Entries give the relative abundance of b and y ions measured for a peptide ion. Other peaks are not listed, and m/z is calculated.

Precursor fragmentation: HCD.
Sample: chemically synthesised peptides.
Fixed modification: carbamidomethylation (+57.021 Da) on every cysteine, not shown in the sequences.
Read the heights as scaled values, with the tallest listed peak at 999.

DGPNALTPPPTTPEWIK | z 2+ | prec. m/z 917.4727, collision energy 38
> 147.1128 144 = y(1)
> 260.1969 80 = y(2)
> 270.1085 62 = b(3)
> 384.1514 143 = b(4)
> 446.2762 225 = y(3)
> 455.1885 487 = b(5)
> 534.7899 101 = y(9)^2+
> 568.2725 94 = b(6)
> 575.3188 43 = y(4)
> 583.3162 37 = y(10)^2+
> 669.3203 71 = b(7)
> 672.3715 863 = y(5)
> 773.4192 135 = y(6)
> 874.4669 58 = y(7)
> 971.5197 327 = y(8)
> 1068.5724 822 = y(9)
> 1165.6252 999 = y(10)
> 1266.6729 145 = y(11)

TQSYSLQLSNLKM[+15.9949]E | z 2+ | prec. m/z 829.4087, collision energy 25
> 148.0604 30 = y(1)
> 230.1135 999 = b(2)
> 295.0958 429 = y(2)
> 317.1456 296 = b(3)
> 423.1908 502 = y(3)
> 480.2089 66 = b(4)
> 536.2748 173 = y(4)
> 567.2409 53 = b(5)
> 589.8079 16 = y(10)^2+
> 650.3178 240 = y(5)
> 680.3250 85 = b(6)
> 714.8556 104 = y(12)^2+
> 737.3498 514 = y(6)
> 755.8821 55 = b(13)^2+
> 778.8849 60 = y(13)^2+
> 808.3835 106 = b(7)
> 850.4339 401 = y(7)
> 921.4677 120 = b(8)
> 978.4924 321 = y(8)
> 1008.4996 38 = b(9)
> 1091.5765 215 = y(9)
> 1122.5426 35 = b(10)
> 1178.6085 400 = y(10)
> 1235.6266 121 = b(11)
> 1341.6719 192 = y(11)
> 1363.7216 44 = b(12)
> 1428.7039 534 = y(12)

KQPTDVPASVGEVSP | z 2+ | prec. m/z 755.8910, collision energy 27
> 116.0706 422 = y(1)
> 203.1026 999 = y(2)
> 257.1608 71 = b(2)
> 302.1711 59 = y(3)
> 455.2613 9 = b(4)
> 462.7429 31 = b(9)^2+
> 488.2351 39 = y(5)
> 512.2771 46 = b(10)^2+
> 540.7878 214 = b(11)^2+
> 570.2882 97 = b(5)
> 587.3035 36 = y(6)
> 605.3091 762 = b(12)^2+
> 654.8433 456 = b(13)^2+
> 669.3566 647 = b(6)
> 674.3356 11 = y(7)
> 698.3594 636 = b(14)^2+
> 837.4465 122 = b(8)
> 842.4254 264 = y(9)
> 924.4785 133 = b(9)
> 941.4938 11 = y(10)
> 1023.5469 316 = b(10)
> 1080.5684 92 = b(11)
> 1209.6110 363 = b(12)
> 1254.6212 43 = y(13)
> 1308.6794 583 = b(13)
> 1395.7114 210 = b(14)

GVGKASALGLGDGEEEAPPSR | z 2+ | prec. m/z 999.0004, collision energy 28
> 175.1190 60 = y(1)
> 342.2136 68 = b(4)
> 359.2037 62 = y(3)
> 413.2507 289 = b(5)
> 456.2565 999 = y(4)
> 500.2827 146 = b(6)
> 527.2936 345 = y(5)
> 571.3198 254 = b(7)
> 656.3362 46 = y(6)
> 684.4039 606 = b(8)
> 741.4254 80 = b(9)
> 785.3788 131 = y(7)
> 854.5094 598 = b(10)
> 892.4447 81 = y(18)^2+
> 911.5309 65 = b(11)
> 920.9554 476 = y(19)^2+
> 971.4429 569 = y(9)
> 1026.5579 348 = b(12)
> 1086.4698 179 = y(10)
> 1143.4912 808 = y(11)
> 1212.6219 60 = b(14)
> 1256.5753 192 = y(12)
> 1313.5968 826 = y(13)
> 1426.6809 241 = y(14)
> 1541.7441 294 = b(17)
> 1584.7500 147 = y(16)
> 1655.7871 140 = y(17)

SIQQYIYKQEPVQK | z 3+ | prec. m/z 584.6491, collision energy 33
> 147.1128 286 = y(1)
> 201.1234 651 = b(2)
> 236.1499 43 = y(4)^2+
> 275.1714 391 = y(2)
> 329.1819 111 = b(3)
> 364.7005 9 = y(6)^2+
> 374.2398 87 = y(3)
> 428.7480 169 = y(7)^2+
> 457.2405 36 = b(4)
> 471.2926 999 = y(4)
> 510.2797 274 = y(8)^2+
> 566.8217 149 = y(9)^2+
> 600.3351 184 = y(5)
> 620.3038 39 = b(5)
> 648.3533 303 = y(10)^2+
> 712.3826 210 = y(11)^2+
> 728.3937 298 = y(6)
> 733.3879 11 = b(6)
> 776.4119 386 = y(12)^2+
> 832.9540 9 = y(13)^2+
> 856.4887 312 = y(7)
> 1019.5520 443 = y(8)
> 1132.6361 172 = y(9)
> 1281.6473 9 = b(10)
> 1295.6995 206 = y(10)

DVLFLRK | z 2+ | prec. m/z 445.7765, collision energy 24
> 147.1128 38 = y(1)
> 215.1026 572 = b(2)
> 282.1868 17 = y(4)^2+
> 303.2139 43 = y(2)
> 328.1867 156 = b(3)
> 338.7289 636 = y(5)^2+
> 372.7238 3 = b(6)^2+
> 388.2631 208 = y(6)^2+
> 416.2980 209 = y(3)
> 475.2551 22 = b(4)
> 563.3664 741 = y(4)
> 588.3392 4 = b(5)
> 676.4504 999 = y(5)
> 744.4403 42 = b(6)